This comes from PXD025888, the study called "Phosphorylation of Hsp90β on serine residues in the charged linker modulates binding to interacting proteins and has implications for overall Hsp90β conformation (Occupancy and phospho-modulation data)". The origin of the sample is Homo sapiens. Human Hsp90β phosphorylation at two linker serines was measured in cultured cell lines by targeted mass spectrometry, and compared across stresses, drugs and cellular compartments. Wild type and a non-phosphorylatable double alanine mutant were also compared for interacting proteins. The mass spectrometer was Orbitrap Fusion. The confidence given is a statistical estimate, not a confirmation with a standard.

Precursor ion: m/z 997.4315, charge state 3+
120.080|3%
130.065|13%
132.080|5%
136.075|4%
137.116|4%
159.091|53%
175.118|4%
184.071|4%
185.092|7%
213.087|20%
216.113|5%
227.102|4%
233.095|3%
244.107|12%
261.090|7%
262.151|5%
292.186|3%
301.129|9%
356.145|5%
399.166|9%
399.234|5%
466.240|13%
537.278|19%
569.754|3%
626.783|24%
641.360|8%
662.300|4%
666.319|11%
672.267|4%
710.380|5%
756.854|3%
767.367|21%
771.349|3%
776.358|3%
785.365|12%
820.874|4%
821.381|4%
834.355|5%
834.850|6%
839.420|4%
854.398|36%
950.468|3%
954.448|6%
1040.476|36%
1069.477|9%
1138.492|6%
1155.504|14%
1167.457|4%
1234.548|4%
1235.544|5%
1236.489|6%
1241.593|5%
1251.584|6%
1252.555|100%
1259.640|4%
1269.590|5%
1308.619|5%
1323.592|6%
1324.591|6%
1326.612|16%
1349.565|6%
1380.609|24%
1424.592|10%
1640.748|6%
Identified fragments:
- 175.12: y1
- 262.15: y2
- 466.24: y4
- 537.28: y5
- 666.32: y6
- 767.37: y7
- 854.40: y8
- 1040.48: y9
- 1155.50: y10
- 1252.56: y11
- 626.78: y11^2
- 1323.59: y12
- 662.30: y12^2
- 1380.61: y13
- 399.23: b3
- 641.36: b5
- 1167.46: b9
- 1424.59: b12
- 834.36: b14^2
- 1234.55: y11-H2O
- 710.38: b6-H3PO4
- 839.42: b7-H3PO4
- 954.45: b8-H3PO4
- 1069.48: b9-H3PO4
- 1269.59: b11-H3PO4
- 1349.57: b11-H2O
- 1326.61: b12-H3PO4
- 756.85: b13-H3PO4^2
- 785.37: b14-H3PO4^2
- 1640.75: b15-H3PO4
- 820.87: b15-H3PO4^2
- 185.09: internal PD-CO
- 213.09: internal PD
- 216.11: internal GW-CO
- 244.11: internal GW
- 301.13: internal GWG
- 399.17: internal PDW
- 120.08: imm(F)
- 159.09: imm(W)
- 821.38: b15-H3PO4^2 M+1
- 834.85: b14^2 M+1
- 1235.54: y11-H2O M+1
- 1324.59: y12 M+1
Best candidate: LERLES[Phospho]EDDSLGWGAPDWSTEAGFSR 0.99
Modified residues: phosphorylation on S6 | Chemical formula: C126H185N34O49P | Monoisotopic mass: 2989.2767 Da | Mass error: -1.4 ppm | Backbone bonds with an ion: 16 of 25 | Protein match: Mitogen-activated protein kinase kinase kinase 4 (MAP3K4, Q9Y6R4) | Measured neutral mass: 2989.273 Da | Order not fixed by the main ion series: L1-R3, L4-E5, S6-D9, S10-G12, G23-F24